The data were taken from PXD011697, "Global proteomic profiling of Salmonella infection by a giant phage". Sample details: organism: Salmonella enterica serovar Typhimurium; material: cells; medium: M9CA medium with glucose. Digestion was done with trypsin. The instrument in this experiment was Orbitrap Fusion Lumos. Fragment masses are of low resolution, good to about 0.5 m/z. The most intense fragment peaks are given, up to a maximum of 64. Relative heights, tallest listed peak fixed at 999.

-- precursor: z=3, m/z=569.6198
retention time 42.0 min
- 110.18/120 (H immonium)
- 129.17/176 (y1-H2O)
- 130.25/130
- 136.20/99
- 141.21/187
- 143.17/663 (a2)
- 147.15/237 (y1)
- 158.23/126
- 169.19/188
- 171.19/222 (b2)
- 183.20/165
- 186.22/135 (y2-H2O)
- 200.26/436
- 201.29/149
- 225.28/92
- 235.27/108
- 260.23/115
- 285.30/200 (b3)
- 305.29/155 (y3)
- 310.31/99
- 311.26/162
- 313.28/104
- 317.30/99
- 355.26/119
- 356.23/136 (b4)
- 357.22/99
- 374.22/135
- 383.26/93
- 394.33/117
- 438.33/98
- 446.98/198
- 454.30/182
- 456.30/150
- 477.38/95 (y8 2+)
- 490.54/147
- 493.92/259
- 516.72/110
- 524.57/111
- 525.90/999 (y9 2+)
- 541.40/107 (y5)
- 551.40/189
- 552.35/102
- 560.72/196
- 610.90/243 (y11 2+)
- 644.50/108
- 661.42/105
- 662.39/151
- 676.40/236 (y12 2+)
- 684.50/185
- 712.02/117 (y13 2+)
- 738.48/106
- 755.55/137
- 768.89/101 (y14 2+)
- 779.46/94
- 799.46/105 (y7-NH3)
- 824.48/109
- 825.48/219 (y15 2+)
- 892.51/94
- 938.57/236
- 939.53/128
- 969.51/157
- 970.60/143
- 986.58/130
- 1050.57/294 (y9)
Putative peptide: GLNAMGIPHQM[Oxidation]HVTGK - 99%
Mods: oxidation on M11
Chemical formula: C72H119N23O21S2
Calculated mass: 1705.8392 Da
Cleavages seen: 10 of 15
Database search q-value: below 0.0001
Residues the ladder does not order: G6-I7, H9-M11, H12-V13, T14-G15